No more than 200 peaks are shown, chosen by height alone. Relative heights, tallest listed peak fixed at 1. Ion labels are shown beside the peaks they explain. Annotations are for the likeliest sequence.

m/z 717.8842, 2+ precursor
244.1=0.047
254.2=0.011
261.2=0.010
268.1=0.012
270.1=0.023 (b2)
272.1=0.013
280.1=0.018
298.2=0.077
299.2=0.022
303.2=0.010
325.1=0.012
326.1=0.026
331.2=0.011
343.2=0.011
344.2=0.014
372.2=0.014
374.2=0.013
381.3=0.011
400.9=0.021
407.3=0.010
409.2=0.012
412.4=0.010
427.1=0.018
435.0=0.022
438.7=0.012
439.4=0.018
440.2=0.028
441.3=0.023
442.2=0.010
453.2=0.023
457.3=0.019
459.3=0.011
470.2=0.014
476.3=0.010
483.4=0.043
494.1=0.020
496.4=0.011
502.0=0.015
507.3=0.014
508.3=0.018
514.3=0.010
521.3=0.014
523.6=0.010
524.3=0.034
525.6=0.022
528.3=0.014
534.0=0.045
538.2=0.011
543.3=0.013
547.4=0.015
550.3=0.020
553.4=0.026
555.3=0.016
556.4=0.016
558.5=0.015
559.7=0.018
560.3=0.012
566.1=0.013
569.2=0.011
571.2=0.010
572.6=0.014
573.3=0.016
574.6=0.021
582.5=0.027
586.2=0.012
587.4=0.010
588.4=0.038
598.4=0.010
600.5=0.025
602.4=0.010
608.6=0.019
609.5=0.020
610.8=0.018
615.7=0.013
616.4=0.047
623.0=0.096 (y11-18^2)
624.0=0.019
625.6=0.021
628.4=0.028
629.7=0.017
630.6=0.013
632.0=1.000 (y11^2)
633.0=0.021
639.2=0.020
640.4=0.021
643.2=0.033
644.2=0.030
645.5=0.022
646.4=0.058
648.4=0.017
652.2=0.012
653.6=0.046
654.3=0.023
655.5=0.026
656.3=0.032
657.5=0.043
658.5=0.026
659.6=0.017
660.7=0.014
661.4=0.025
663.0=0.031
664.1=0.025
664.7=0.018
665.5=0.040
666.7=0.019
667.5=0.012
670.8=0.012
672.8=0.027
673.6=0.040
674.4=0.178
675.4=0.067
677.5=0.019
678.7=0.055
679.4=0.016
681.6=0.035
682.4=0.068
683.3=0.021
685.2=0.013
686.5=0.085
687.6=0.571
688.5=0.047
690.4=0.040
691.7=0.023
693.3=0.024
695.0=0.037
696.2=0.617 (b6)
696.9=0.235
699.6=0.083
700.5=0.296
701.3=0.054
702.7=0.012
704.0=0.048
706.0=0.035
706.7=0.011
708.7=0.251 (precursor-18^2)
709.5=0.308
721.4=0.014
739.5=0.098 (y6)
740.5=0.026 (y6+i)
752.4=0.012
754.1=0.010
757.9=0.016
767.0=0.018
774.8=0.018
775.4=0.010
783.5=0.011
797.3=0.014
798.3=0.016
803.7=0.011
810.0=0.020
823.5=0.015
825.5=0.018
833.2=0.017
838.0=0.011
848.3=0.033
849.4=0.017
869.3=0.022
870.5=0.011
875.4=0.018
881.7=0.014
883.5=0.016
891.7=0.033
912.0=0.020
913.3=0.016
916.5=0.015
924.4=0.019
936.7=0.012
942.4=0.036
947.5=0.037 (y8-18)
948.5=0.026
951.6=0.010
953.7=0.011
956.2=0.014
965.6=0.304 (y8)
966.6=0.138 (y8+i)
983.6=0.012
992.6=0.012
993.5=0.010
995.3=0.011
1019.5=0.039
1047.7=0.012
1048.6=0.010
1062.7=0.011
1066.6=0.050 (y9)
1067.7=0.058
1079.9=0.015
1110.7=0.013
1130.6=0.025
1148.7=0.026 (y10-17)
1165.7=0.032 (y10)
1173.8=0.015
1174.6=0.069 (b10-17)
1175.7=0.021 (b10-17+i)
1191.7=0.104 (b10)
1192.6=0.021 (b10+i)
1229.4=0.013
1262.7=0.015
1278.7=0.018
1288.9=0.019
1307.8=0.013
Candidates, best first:
- [Carbamyl]-EPVTPEPRIEPK, probability 0.85
PTMs: carbamylation on the N-terminus; Elemental formula: C63H103N17O21; Theoretical neutral mass: 1433.7514 Da; Mass error: +1.7 ppm; Share of listed intensity explained: 35%; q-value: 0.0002; From protein: Flagellar motor switch phosphatase FliY (fliY, P24073); Species: Bacillus subtilis; Stretches of unproven order: P5-E6, P7-E10, P11-K12

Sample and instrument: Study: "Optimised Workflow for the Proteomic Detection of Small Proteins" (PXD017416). Sampled organism(s): Bacillus subtilis subsp. subtilis str. 168. Proteolytic enzyme: trypsin. Fragmentation method: CID. Fragment tolerance: 0.5 m/z.